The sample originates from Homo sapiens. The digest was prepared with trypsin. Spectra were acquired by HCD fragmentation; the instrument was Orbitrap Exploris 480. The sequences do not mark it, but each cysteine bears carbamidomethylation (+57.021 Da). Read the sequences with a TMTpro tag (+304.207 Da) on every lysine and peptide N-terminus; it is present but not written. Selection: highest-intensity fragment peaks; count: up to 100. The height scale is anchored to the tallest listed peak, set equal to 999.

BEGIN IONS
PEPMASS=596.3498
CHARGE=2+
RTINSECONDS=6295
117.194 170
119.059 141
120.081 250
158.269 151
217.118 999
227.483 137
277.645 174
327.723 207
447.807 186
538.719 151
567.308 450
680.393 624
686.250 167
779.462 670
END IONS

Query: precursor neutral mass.
1190.685 Da, from (m/z − 1.00728) × 2.

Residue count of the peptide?
It has 8 residues.

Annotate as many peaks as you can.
{"120.081": "immonium F", "217.118": "y2", "567.308": "b2", "680.393": "b3", "779.462": "b4"}

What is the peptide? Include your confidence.
FDLVPVPT, firm

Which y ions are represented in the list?
y2.